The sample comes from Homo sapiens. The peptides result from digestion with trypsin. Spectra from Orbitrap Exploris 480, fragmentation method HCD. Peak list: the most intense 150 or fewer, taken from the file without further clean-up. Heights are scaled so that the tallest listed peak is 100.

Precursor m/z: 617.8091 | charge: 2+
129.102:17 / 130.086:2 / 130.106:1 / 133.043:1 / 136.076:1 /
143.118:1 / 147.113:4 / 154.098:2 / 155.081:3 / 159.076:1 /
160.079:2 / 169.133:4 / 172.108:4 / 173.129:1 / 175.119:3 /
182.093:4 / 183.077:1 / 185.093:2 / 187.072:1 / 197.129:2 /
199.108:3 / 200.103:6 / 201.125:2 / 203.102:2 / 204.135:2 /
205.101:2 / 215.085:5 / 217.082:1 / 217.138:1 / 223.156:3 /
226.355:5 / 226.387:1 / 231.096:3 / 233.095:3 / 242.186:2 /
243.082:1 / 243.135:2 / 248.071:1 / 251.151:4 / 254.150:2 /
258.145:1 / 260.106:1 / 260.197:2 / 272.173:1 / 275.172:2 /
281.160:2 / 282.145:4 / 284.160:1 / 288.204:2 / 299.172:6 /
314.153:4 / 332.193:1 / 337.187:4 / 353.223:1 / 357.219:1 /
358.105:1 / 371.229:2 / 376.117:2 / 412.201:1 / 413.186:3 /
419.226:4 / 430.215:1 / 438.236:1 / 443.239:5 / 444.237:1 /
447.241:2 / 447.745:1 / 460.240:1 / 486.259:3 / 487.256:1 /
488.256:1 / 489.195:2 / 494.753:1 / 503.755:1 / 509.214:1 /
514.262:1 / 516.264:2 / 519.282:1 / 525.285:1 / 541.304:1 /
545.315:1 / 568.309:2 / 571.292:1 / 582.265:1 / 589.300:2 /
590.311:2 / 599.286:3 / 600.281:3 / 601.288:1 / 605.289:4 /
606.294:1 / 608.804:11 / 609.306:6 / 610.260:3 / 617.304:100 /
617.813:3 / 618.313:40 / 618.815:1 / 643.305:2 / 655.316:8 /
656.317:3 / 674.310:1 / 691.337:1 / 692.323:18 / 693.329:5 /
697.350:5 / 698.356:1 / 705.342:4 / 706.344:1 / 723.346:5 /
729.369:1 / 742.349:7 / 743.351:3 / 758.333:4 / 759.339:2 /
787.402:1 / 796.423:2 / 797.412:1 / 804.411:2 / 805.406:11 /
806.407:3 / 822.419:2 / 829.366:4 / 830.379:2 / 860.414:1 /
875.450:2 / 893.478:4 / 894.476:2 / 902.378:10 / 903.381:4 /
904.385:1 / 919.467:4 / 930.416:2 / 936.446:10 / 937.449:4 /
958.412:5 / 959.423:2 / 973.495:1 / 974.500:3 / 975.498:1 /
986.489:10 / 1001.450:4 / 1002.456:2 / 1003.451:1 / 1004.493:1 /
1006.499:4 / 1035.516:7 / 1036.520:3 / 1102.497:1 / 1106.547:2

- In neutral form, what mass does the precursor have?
  1233.604 Da, from (m/z − 1.00728) × 2.

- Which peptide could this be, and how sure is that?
  QAVMISGESGAGK (firm, 99%)

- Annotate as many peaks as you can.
  - y8, 692.32
- y1-H2O, 129.10
- prec-H2O^2, 608.80
- y9, 805.41
- y10, 936.45
- y11, 1035.52
- b3, 299.17
- b2, 200.10
- prec-H2O^2 M+1, 609.31
- y8 M+1, 693.33
- y7, 605.29
- b2-H2O, 182.09
- b3-NH3, 282.15
- a2, 172.11
- y1, 147.11
- y10 M+1, 937.45
- y5, 419.23
- y11 M+1, 1036.52
- y9 M+1, 806.41
- prec^2, 617.81
- b4-NH3, 413.19
- y2, 204.14
- b3-H2O, 281.16
- y1-NH3, 130.09
- y12, 1106.55
- y3, 275.17
- b4-H2O, 412.20
- b2-NH3, 183.08
- y1-H2O M+1, 130.11
- y4, 332.19
- y3-NH3, 258.15
- b5-H2O, 525.29
- y9-H2O, 787.40
- b4, 430.22
- y8-H2O, 674.31
- y7 M+1, 606.29

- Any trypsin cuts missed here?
  No missed sites.

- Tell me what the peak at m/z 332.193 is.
  The annotation at m/z 332.193 is y4, which stands for the last 4 residues (GAGK), charge 1+.